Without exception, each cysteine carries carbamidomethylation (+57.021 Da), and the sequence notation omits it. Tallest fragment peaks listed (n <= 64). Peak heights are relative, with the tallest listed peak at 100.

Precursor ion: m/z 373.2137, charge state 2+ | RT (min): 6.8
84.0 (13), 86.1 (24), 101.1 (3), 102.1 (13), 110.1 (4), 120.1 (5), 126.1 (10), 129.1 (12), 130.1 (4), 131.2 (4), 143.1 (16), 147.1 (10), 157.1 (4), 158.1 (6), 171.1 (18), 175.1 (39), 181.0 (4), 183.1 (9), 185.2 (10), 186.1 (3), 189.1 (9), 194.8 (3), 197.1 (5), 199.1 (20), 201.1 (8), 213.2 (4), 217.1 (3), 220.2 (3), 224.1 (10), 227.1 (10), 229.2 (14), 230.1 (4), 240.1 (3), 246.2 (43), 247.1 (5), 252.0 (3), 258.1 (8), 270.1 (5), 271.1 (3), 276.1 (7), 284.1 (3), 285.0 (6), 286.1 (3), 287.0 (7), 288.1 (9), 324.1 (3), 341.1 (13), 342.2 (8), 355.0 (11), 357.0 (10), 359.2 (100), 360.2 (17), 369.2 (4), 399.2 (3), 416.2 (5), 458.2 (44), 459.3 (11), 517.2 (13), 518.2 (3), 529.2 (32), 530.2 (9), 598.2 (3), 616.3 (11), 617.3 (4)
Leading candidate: ESAVIAR 99%
Elemental formula: C31H56N10O11
Mass error: -0.2 ppm
Matched intensity: 59%
Bond coverage: 6 of 6
Protein match: Myosin-binding protein C, slow-type (MYBPC1, Q00872)
Residues: 1022-1028
Taxon: Homo sapiens
Peak identities: 359.2 is y3+ | 458.2 is y4+ | 246.2 is y2+ | 175.1 is y1+ | 529.2 is y5+ | 86.1 is imm(L/I) | 199.1 is b2-H2O+ | 360.2 is y3+ iso1 | 341.1 is y3-H2O+ | 102.1 is a1+ | 616.3 is y6+ | 459.3 is y4+ iso1 | 189.1 is a2+ | 530.2 is y5+ iso1 | 288.1 is b3+ | 158.1 is y1-NH3+ | 270.1 is b3-H2O+ | 369.2 is b4-H2O+ | 157.1 is y1-H2O+ | 617.3 is y6+ iso1 | 217.1 is b2+

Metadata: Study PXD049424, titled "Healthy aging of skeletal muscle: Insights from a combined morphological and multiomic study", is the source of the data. Sample: Homo sapiens. Sample details: material: skeletal muscle biopsy; clinical group: healthy (no neuromuscular disorder); extract: whole tissue protein lysate, tryptic digest. The protease here was trypsin. MS instrument: Orbitrap Fusion Lumos | fragmentation: HCD. Expect fragment mass errors of up to 0.5 m/z.